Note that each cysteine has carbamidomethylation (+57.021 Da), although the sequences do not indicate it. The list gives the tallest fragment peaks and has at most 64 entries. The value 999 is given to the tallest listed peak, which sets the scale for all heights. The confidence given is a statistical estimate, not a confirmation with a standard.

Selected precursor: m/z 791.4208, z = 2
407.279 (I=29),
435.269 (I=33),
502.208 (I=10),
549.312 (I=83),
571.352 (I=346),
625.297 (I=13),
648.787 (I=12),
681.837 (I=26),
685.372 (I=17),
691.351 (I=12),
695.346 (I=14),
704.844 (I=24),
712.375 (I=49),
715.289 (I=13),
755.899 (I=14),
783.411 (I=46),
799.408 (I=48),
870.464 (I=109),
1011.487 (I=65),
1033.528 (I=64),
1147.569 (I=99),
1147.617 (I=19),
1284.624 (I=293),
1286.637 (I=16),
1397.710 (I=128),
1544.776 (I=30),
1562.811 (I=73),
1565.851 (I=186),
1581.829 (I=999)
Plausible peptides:
  AILHNYSPDPVTVR (confidence 99%)
PTMs: none
Calculated monoisotopic mass: 1580.8311 Da
Precursor mass error: -2.6 ppm
Intensity explained: 82%
Bond coverage: 8 of 13
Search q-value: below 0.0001
Stretches of unproven order: P8-D9, P10-R14
Peak identities: 435.269: b4, 549.312: b5, 571.352: y5, 695.346: b6-NH3, 712.375: b6, 755.899: y13^2, 799.408: b7, 870.464: y8, 1011.487: b9, 1033.528: y9, 1147.569: y10, 1284.624: y11, 1397.710: y12, 1581.829: prec

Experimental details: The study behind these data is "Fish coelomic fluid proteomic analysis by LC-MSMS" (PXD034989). The digestion used trypsin. Instrument used: timsTOF Pro.